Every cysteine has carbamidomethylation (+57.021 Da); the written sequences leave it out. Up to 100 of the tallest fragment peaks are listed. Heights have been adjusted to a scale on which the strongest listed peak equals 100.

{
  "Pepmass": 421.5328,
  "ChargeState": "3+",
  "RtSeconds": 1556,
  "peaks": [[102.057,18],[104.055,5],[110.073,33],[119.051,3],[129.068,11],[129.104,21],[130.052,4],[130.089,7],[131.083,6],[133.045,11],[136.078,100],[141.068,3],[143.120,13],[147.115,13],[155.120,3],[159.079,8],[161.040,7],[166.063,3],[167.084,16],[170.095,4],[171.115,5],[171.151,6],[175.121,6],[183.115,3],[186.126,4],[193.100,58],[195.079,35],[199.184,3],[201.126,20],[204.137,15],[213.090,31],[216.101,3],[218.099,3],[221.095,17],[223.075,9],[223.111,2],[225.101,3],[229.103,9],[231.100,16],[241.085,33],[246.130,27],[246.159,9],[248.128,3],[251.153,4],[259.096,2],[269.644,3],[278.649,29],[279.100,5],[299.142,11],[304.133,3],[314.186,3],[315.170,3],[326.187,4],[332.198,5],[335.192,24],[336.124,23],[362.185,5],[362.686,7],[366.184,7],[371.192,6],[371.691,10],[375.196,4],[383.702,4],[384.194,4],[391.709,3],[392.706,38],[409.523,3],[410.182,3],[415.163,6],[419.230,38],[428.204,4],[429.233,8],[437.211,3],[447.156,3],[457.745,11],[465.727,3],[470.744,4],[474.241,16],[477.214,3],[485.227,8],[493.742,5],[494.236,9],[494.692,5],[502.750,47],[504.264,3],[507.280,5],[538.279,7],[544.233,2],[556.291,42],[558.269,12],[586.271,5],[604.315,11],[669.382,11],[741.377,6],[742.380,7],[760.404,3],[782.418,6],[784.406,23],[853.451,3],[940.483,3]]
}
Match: EEGYDIHSQGK
Probability: 99%
Formula: C53H79N15O21
Monoisotopic mass: 1261.5575 Da
Precursor mass error: +15.1 ppm
Intensity explained: 62%
Bond coverage: 9 of 10
Source protein: Bifunctional ligase/repressor BirA (birA, A0AAW9K0D8)
Residues: 45-55
Protein's organism: Carnobacterium maltaromaticum
Residues the ladder does not order: none
Annotated peaks:
136.078: immonium Y
193.100: internal-GY-CO
502.750: y9++
556.291: y5+
392.706: y7++
419.230: y4+
241.085: b2-H2O+
110.073: immonium H
278.649: y5++
335.192: y6++
336.124: internal-GYD
784.406: y7+
129.104: y1-H2O+
102.057: a1+
221.095: internal-GY
231.100: a2+
474.241: y8++
204.137: y2+
147.115: y1+
558.269: y10-H2O++
669.382: y6+
494.236: y9-NH3++
130.089: y1-NH3+
366.184: internal-DIH
538.279: y5-H2O+
332.198: y3+
493.742: y9-H2O++
279.100: internal-YD
326.187: y6-H2O++
186.126: y2-H2O+
384.194: y7-NH3++
251.153: internal-IH
383.702: y7-H2O++
225.101: internal-HS
269.644: y5-H2O++
315.170: y3-NH3+
465.727: y8-NH3++
314.186: y3-H2O+
216.101: internal-SQ
410.182: internal-HSQG
259.096: b2+

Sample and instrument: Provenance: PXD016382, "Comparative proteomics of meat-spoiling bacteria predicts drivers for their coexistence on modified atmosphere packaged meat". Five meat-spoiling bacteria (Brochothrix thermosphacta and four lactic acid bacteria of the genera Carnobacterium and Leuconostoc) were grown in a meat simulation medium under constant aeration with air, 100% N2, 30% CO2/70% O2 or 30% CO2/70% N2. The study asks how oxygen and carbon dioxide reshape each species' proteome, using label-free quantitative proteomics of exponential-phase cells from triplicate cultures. Sample conditions: material: bacterial cells; medium: meat simulation medium; time: exponential growth phase. Digested with trypsin. Instrument: Q Exactive HF-X (fragmentation by HCD).